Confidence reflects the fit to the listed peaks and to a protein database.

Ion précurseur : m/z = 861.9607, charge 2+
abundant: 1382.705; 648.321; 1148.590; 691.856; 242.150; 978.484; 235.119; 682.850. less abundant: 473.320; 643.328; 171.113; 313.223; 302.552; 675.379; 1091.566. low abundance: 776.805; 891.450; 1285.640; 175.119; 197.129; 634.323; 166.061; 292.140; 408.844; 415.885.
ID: IGAVPHGLSTDSDVAKR
Estimated probability: 99%
Also possible: n/a
Molecular formula: C73H123N23O25; Calculated monoisotopic mass: 1721.9060 Da; Intensity explained: 79%; Backbone bonds with an ion: 11 of 16; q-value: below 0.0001; Protein's organism: Cajanus cajan; Residues whose order the peaks leave open: I1-G2, T10-D11, S12-D13, V14-K16
Peaks accounted for:
* 171.11 = b2
* 175.12 = y1
* 197.13 = int(VP)
* 235.12 = int(PH)
* 242.15 = b3
* 292.14 = int(PHG)
* 473.32 = y4
* 634.32 = y12-H2O++
* 643.33 = y12++
* 675.38 = y6
* 682.85 = y13-H2O++
* 691.86 = y13++
* 891.45 = y8
* 978.48 = y9
* 1091.57 = y10
* 1148.59 = y11
* 1285.64 = y12
* 1382.71 = y13

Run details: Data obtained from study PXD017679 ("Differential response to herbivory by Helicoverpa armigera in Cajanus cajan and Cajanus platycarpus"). Species sampled: Cajanus cajan. Proteins were cut into peptides with trypsin. Acquisition was done on Q Exactive HF.